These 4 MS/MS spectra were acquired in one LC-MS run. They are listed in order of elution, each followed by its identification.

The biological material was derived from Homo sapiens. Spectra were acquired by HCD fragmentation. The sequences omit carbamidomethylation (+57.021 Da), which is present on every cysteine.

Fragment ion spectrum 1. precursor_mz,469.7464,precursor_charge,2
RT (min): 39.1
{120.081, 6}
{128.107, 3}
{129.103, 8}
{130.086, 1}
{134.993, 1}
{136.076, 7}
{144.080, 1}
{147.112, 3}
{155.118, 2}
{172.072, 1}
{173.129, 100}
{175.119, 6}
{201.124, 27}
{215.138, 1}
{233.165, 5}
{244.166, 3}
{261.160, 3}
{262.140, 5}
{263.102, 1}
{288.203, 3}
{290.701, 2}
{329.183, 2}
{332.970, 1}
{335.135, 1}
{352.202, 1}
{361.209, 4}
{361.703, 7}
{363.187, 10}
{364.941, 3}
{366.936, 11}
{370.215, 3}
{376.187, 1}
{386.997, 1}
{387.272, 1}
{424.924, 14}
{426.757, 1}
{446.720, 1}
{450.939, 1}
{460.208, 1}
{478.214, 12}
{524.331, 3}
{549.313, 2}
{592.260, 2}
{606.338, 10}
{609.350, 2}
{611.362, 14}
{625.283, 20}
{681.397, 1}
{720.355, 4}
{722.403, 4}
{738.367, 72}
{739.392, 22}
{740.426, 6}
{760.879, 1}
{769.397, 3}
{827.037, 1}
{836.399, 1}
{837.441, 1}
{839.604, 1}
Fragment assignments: y1 +K 147.11, y2 +D 262.14, y3 +T 363.19, y4 +D 478.21, y5 +F 625.28, y6 +L 738.37, y7 +V 837.44, b2 +TV 201.12, y1-H2O 129.10, y1-NH3 130.09, y4-H2O 460.21, y6-H2O 720.36, a2 173.13, LF-CO internal 233.17, LF internal 261.16, FD internal 263.10, LFD internal 376.19, immonium F 120.08
Shortlist:
1. TVLFDTDK, probability 99%
Elemental formula: C42H67N9O15
Mass error: +2.8 ppm
Backbone bonds with an ion: 7 of 7
Species: Homo sapiens
Order not fixed by the main ion series: none

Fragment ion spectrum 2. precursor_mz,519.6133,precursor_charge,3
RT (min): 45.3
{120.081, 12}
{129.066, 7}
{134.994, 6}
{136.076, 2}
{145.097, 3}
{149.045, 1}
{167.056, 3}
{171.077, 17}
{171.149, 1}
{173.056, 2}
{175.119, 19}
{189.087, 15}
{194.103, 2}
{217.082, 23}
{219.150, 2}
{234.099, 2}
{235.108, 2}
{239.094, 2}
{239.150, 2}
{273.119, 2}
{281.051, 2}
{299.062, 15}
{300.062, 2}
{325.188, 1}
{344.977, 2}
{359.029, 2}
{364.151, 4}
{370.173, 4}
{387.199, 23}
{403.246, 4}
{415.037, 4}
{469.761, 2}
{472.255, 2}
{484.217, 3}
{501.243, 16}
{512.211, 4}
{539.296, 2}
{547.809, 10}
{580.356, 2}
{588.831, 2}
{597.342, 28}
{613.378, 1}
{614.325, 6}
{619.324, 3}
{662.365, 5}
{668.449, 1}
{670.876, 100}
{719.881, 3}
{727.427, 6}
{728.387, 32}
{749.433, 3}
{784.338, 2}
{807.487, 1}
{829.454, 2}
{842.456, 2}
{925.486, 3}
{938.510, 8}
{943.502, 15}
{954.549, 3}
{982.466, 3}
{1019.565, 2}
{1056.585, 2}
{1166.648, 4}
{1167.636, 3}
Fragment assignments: y1 +R 175.12, y3 +PD 387.20, y3²⁺ 194.10, y4 +N 501.24, y5 +I 614.33, y8 +PLN 938.51, y8²⁺ 469.76, y9²⁺ +R 547.81, y10²⁺ +V 597.34, y11²⁺ +F 670.88, y12²⁺ +D 728.39, b2 +TD 217.08, b3 +F 364.15, b5 +VR 619.32, b7 +PL 829.45, b8 +N 943.50, b8²⁺ 472.26, b9 +I 1056.59, y2-NH3 273.12, y3-NH3 370.17, y4-NH3 484.22, y9-NH3²⁺ 539.30, y10-NH3²⁺ 588.83, y11-NH3²⁺ 662.37, y12-NH3²⁺ 719.88, b8-H2O 925.49, a2 189.09, PLN internal 325.19, FVR internal 403.25, immonium F 120.08
Shortlist:
1. TDFVRPLNINPDR, probability 99%
Elemental formula: C68H109N21O21
Mass error: +4.7 ppm
Backbone bonds with an ion: 10 of 12
Species: Homo sapiens
Order not fixed by the main ion series: P6-L7, P11-D12

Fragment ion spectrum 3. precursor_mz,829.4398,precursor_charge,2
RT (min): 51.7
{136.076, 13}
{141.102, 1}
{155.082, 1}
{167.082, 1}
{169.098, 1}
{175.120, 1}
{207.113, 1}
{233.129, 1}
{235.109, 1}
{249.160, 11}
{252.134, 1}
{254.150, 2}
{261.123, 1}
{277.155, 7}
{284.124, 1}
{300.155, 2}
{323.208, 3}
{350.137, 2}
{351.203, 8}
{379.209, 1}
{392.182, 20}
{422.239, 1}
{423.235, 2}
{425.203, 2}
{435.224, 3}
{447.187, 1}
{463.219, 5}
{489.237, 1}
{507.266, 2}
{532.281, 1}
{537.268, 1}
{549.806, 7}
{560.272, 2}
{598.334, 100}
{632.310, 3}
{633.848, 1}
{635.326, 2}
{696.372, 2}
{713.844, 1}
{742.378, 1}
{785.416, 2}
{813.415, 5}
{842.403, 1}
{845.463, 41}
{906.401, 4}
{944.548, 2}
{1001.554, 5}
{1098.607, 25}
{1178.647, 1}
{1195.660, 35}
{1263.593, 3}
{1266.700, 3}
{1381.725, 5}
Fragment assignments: y1 +R 175.12, y3 +GF 379.21, y4 +Q 507.27, y5 +Q 635.33, y7 +PL 845.46, y7²⁺ 423.24, y9 +GV 1001.55, y10 +P 1098.61, y10²⁺ 549.81, y11 +P 1195.66, y11²⁺ 598.33, y12 +A 1266.70, y12²⁺ 633.85, y13 +D 1381.73, b2 +YL 277.16, b3 +D 392.18, b4 +A 463.22, b5 +P 560.27, b8 +PGV 813.42, a2 249.16, a4 435.22, a5 532.28, a8 785.42, AP-CO internal 141.10, PG internal 155.08, AP internal 169.10, PPG internal 252.13, PGV internal 254.15, DAP internal 284.12, LDA internal 300.16, PPGV internal 351.20, immonium Y 136.08
Shortlist:
1. YLDAPPGVPLQQGFR, probability 99%
Elemental formula: C77H116N20O21
Mass error: +1.6 ppm
Backbone bonds with an ion: 10 of 14
Species: Homo sapiens
Order not fixed by the main ion series: Y1-L2, G7-V8, P9-L10, G13-F14

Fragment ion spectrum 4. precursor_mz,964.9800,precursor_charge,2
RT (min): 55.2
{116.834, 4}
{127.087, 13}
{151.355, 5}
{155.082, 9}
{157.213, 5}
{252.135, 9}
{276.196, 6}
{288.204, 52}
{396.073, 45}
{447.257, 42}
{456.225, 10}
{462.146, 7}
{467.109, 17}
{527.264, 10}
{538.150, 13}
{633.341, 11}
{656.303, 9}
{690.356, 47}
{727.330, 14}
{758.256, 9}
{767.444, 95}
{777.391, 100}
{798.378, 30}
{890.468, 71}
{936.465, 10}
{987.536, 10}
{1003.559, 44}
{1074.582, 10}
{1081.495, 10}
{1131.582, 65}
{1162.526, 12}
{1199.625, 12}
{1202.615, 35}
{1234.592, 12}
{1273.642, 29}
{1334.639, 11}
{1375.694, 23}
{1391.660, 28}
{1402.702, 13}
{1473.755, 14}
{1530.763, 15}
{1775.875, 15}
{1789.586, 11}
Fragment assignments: y2 +LR 288.20, y7 767.44, y9 +GY 987.54, y11 +GS 1131.58, y12 +A 1202.62, y13 +A 1273.64, y14 +E 1402.70, y15 +A 1473.76, y16 +G 1530.76, y19²⁺ +PPF 936.47, b2 +GP 155.08, b3 +P 252.14, b5 +FG 456.23, b6 +A 527.26, b7 +E 656.30, b8 +A 727.33, b9 +A 798.38, b13 1162.53, a2 127.09
Shortlist:
1. GPPFGAEAAGSGYPGPLDLR, probability 99%
Elemental formula: C87H129N23O27
Mass error: +1.4 ppm
Backbone bonds with an ion: 12 of 19
Species: Homo sapiens
Order not fixed by the main ion series: G10-S11, G12-Y13, P14-D18, L19-R20